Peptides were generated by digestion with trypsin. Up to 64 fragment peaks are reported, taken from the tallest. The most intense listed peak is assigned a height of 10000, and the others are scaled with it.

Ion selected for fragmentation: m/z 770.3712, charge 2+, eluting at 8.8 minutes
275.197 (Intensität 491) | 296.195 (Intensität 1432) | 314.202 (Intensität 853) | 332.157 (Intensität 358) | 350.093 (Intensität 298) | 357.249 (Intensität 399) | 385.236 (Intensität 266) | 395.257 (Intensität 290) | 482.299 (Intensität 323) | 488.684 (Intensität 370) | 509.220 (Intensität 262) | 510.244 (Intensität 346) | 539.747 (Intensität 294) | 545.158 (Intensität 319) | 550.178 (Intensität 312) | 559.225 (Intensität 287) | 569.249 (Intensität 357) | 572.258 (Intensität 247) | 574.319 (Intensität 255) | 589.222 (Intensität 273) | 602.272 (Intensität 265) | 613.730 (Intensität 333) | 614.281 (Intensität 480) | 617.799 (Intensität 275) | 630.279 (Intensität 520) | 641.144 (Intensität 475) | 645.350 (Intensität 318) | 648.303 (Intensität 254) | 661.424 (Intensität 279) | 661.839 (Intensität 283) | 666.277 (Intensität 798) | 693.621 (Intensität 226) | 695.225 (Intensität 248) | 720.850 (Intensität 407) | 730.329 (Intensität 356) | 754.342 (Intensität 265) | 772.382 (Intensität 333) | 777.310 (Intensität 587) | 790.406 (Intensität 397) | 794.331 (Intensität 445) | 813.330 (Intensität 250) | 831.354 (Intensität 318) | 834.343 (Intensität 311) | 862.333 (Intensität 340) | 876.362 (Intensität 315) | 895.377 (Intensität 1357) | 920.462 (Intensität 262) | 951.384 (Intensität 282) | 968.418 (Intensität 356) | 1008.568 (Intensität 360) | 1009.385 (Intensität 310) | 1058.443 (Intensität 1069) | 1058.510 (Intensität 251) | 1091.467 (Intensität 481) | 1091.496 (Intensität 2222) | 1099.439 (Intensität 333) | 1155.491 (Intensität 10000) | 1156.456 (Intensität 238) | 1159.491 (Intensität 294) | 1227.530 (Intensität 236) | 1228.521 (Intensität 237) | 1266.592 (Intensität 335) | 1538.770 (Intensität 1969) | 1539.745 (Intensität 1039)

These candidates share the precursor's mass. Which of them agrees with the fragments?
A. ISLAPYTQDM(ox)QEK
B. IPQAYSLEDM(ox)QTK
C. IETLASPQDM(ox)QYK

Candidate A. b and y ions matched in the spectrum: 8 for A, 0 for B and 0 for C.

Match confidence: 99%
Fragment assignments:
| m/z | ion |
|---|---|
| 666.277 | y5 |
| 794.331 | y6 |
| 895.377 | y7 |
| 1058.443 | y8 |
| 1155.491 | y9 |
| 314.202 | b3 |
| 385.236 | b4 |
| 482.299 | b5 |
| 645.350 | b6 |
| 602.272 | y5-CH4SO |
| 730.329 | y6-CH4SO |
| 777.310 | y6-NH3 |
| 1091.496 | y9-CH4SO |
| 569.249 | y9-H2O²⁺ |
| 296.195 | b3-H2O |
| 357.249 | a4 |
| 332.157 | int. APY |